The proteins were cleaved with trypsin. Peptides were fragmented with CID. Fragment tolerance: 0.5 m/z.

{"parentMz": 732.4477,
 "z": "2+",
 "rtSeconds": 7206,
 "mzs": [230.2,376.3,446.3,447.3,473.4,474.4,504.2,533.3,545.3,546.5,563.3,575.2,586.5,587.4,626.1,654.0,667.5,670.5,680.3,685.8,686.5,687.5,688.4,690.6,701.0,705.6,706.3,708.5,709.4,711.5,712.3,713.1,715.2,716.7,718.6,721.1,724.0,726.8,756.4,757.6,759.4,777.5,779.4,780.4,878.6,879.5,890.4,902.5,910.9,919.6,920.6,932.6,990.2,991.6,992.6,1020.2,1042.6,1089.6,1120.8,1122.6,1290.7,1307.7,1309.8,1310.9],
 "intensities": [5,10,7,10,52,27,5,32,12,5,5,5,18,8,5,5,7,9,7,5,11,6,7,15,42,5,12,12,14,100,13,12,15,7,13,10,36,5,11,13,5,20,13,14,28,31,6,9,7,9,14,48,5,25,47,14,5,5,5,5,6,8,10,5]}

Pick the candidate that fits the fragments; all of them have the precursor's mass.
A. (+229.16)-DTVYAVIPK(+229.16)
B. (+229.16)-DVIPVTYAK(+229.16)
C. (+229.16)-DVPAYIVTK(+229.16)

Which one? A, (+229.16)-DTVYAVIPK(+229.16). Looking at matched b and y ions, we get 12 for A, 5 for B and 2 for C.

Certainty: 99%
Matched peaks:
* 376.3 = y1
* 446.3 = b2
* 473.4 = y2
* 545.3 = b3
* 546.5 = b3 M+1
* 586.5 = y3
* 587.4 = y3 M+1
* 667.5 = y4-H2O
* 680.3 = a4
* 708.5 = b4
* 779.4 = b5
* 878.6 = b6
* 902.5 = y6-NH3
* 919.6 = y6
* 991.6 = b7